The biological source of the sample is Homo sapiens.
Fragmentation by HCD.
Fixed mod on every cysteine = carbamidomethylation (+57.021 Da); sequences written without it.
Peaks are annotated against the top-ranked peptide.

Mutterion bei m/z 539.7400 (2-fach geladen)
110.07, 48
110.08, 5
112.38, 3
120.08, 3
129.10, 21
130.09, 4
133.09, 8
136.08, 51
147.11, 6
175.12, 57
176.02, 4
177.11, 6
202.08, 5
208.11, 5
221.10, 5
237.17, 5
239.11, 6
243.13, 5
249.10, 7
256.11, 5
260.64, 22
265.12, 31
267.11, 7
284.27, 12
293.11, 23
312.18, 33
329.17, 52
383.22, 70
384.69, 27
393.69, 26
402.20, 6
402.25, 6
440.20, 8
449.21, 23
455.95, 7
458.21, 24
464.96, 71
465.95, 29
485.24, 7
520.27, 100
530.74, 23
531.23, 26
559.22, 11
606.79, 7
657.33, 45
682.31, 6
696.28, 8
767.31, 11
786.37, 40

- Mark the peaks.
  y1 +R at 175.12, y2 +H at 312.18, y3 +A at 383.22, y4 +H at 520.27, y4++ at 260.64, y5 +H at 657.33, y5++ at 329.17, y6 +E at 786.37, y6++ at 393.69, y7++ +E at 458.21, b2 +YE at 293.11, b4 +EH at 559.22, b5 +H at 696.28, b6 +A at 767.31, y6-H2O++ at 384.69, y7-H2O++ at 449.21, a2 at 265.12, precursor-H2O++ at 530.74, precursor-NH3++ at 531.23, internal-EH-CO at 239.11, internal-EH-H2O at 249.10, internal-EH at 267.11, imm. H at 110.07, imm. Y at 136.08

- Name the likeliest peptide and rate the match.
  YEEHHAHR
Confidence: fairly confident

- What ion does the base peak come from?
  At m/z 520.27 the ion is y4, which denotes the last 4 residues (HAHR), charge 1+.

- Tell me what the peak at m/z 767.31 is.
  m/z 767.31: b6, the first 6 residues (YEEHHA), charge 1+.

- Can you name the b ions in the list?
  b2, b4, b5 and b6.